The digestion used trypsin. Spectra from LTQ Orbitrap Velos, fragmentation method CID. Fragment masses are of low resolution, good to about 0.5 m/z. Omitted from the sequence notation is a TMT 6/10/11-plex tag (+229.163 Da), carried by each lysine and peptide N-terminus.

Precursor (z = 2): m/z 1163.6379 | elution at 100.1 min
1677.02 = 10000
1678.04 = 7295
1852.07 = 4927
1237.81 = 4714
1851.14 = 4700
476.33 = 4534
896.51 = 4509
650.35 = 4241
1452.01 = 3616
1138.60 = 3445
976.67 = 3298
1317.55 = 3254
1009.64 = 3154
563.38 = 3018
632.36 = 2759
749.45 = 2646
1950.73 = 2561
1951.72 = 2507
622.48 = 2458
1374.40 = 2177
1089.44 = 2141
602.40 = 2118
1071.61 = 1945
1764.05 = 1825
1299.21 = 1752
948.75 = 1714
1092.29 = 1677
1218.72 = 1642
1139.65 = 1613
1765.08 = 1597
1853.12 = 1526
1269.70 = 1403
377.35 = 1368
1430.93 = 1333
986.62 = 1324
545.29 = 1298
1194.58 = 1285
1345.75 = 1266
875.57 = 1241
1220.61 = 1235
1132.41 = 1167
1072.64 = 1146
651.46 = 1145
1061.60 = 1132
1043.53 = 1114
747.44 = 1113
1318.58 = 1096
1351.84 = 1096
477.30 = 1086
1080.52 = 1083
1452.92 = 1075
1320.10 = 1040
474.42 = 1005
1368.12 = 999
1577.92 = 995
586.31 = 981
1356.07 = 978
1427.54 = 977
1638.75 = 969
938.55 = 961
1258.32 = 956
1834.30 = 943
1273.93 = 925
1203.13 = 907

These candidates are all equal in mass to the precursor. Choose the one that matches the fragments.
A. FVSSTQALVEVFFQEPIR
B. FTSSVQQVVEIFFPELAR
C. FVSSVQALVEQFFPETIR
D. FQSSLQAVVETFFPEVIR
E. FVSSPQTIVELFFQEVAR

E
Matched b and y ions stand at 8 for A, 3 for B, 11 for C, 2 for D and 23 for E.

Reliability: 0.99
Fragment matches:
- 377.35: b1+
- 474.42: y4+
- 476.33: b2+
- 477.30: b2+ isotope
- 545.29: b3-H2O+
- 563.38: b3+
- 602.40: y5+
- 622.48: a4+
- 632.36: b4-H2O+
- 650.35: b4+
- 651.46: b4+ isotope
- 747.44: b5+
- 749.45: y6+
- 875.57: b6+
- 896.51: y7+
- 976.67: b7+
- 1009.64: y8+
- 1061.60: a8+
- 1071.61: b8-H2O+
- 1089.44: b8+
- 1138.60: y9+
- 1139.65: y9+ isotope
- 1220.61: y10-NH3+
- 1237.81: y10+
- 1317.55: b10+
- 1318.58: b10+ isotope
- 1430.93: b11+
- 1452.01: y12+
- 1452.92: y12+ isotope
- 1577.92: b12+
- 1677.02: y14+
- 1678.04: y14+ isotope
- 1764.05: y15+
- 1765.08: y15+ isotope
- 1851.14: y16+
- 1852.07: y16+ isotope